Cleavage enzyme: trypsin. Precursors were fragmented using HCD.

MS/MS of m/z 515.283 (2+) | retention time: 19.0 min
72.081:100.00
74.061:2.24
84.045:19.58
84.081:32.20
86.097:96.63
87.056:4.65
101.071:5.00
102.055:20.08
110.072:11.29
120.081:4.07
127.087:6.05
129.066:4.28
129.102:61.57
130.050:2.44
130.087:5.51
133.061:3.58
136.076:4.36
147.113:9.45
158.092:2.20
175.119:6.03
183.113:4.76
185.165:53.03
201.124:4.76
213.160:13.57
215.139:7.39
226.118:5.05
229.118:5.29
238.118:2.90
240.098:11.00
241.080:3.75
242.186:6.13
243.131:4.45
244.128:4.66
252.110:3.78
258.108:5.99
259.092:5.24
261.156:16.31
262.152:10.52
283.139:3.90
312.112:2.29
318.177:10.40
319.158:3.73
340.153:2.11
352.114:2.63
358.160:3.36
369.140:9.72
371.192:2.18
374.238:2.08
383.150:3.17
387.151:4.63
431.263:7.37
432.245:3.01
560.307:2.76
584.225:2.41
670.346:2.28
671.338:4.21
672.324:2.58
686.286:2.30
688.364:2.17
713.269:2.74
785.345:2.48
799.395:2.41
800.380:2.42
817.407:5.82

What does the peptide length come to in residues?
Residue count: 9.

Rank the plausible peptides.
VLEQELGNK
Match confidence: 99%
Next best: n/a

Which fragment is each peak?
72.081	immonium V
86.097	immonium L/I
129.102	y1-H2O+
185.165	a2+
84.081	immonium K-NH3
102.055	immonium E
84.045	immonium E-H2O
261.156	y2+
213.160	b2+
240.098	EQ-H2O internal
318.177	y3+
369.140	EQE-H2O internal
147.113	y1+
431.263	y4+
258.108	EQ internal
817.407	y7+
130.087	y1-NH3+
101.071	immonium Q
244.128	y2-NH3+
87.056	immonium N
387.151	EQE internal
671.338	y6-NH3+
560.307	y5+
800.380	y7-NH3+
799.395	y7-H2O+
670.346	y6-H2O+
371.192	LEQ internal
688.364	y6+

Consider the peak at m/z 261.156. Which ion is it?
m/z 261.156, ion y2+, the last 2 residues (NK), charge 1+.

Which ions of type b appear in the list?
b2.

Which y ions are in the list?
y1, y2, y3, y4, y5, y6 and y7.